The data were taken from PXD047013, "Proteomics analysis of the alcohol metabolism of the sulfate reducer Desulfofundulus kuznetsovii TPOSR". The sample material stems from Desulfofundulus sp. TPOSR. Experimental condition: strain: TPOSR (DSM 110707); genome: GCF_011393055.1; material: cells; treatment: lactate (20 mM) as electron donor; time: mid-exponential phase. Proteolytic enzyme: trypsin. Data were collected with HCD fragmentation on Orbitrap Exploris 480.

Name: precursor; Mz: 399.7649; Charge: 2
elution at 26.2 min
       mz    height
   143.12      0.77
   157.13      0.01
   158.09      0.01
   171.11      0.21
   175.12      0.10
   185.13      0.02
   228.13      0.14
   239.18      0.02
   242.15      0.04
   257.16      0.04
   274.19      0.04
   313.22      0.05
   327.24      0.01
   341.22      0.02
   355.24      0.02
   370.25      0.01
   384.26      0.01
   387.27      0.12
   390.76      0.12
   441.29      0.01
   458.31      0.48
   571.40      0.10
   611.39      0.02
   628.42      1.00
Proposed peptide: GLGLAIVR
Posterior probability: 0.99
Mods: none; Formula: C36H67N11O9; Theoretical neutral mass: 797.5123 Da; Mass error: +3.7 ppm; Bond coverage: 6 of 7; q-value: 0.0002; From protein: histidine kinase (SAMN02745219_00273, A0A1M6B1D6); Residues whose order the peaks leave open: G1-L2
Explained peaks:
y1: 175.12
y2: 274.19
y3: 387.27
y4: 458.31
y5: 571.40
y6: 628.42
b2: 171.11
b3: 228.13
b4: 341.22
y1-NH3: 158.09
y2-NH3: 257.16
y3-NH3: 370.25
y4-NH3: 441.29
y6-NH3: 611.39
a2: 143.12
a4: 313.22
precursor-H2O++: 390.76
int(LA-CO): 157.13
int(LA): 185.13
int(GLA): 242.15
int(LGLA): 355.24